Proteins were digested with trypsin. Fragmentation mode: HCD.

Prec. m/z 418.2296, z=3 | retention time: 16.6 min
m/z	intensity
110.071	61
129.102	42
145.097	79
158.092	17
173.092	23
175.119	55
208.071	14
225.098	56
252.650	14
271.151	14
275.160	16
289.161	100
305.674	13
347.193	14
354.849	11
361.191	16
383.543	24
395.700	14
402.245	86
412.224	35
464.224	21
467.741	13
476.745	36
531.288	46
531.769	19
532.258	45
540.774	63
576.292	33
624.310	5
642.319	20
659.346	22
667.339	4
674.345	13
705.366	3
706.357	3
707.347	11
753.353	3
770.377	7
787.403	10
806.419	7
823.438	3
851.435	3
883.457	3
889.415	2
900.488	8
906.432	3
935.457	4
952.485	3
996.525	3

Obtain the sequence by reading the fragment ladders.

Precursor at m/z 418.2296 and 3+, hence neutral mass 1251.667 Da.

y ladder, starting at 19.018 for water plus a proton, read from the C-terminus:
y1 175.119: +156.101 = R
y? 289.161: +114.042 = perhaps N, or G + G
y? 402.245: +113.084 = L/I
y? 531.288: +129.043 = E
y? 659.346: +128.058 = Q
y? 787.403: +128.057 = Q
y? 900.488: +113.085 = L/I
Mass difference, last y ion to MH+: 352.19 = a gap, left open

The b series is read from the N-terminus and starts from a proton (1.007):
b2 225.098: +224.091 = a gap consistent with H + S
b? 851.435: +626.337 = a gap, left open

From b 225.098, y 900.488 and the neutral mass: 128.10 = K

That gives {224.091}KLQQEL{114.042}R; these steps do not settle the rest. L = Leu or Ile.

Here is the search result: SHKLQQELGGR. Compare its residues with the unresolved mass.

224.091 Da is SH, whose residues add up to 224.091.
114.042 Da is GG, whose residues add up to 114.043.
The whole peptide comes to 1251.668 Da, against 1251.667 measured.

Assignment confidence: 99%
Matched peaks: 110.07 (immonium H), 158.09 (y1-NH3), 175.12 (y1), 225.10 (b2), 271.15 (y3-H2O), 289.16 (y3), 402.25 (y4), 412.22 (p-H2O+++), 531.29 (y5), 642.32 (y6-NH3), 659.35 (y6), 705.37 (b6-NH3), 770.38 (y7-NH3), 787.40 (y7), 823.44 (a7), 851.44 (b7), 883.46 (y8-NH3), 900.49 (y8)